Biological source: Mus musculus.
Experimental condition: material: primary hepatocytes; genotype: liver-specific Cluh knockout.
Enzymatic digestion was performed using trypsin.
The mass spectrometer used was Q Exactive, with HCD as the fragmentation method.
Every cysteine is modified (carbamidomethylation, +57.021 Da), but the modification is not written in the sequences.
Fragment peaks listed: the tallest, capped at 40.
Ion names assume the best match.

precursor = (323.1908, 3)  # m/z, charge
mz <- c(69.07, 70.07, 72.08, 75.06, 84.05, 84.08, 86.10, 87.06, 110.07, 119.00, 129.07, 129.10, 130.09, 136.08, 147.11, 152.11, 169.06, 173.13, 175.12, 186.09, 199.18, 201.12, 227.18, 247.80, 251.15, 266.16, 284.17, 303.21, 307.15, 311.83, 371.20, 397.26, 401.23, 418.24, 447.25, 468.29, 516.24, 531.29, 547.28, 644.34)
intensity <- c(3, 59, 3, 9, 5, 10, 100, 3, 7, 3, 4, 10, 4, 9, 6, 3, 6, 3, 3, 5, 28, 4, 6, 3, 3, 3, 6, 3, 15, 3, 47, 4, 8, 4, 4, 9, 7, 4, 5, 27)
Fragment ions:
70.07 P immonium
84.05 E-H2O immonium
84.08 K-NH3 immonium
86.10 L/I immonium
129.10 y1-H2O
130.09 y1-NH3
147.11 y1
152.11 y2^2+
199.18 a2
227.18 b2
247.80 y6^3+
303.21 y2
371.20 y6^2+
418.24 y3
547.28 y4
644.34 y5
Peptide matches:
1. ILPPEDRK: 0.99
Chemical formula: C43H74N12O13
Theoretical neutral mass: 966.5498 Da
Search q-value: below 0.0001
Taxon: Mus musculus
Neutral mass: 966.551 Da
Residues whose order the peaks leave open: none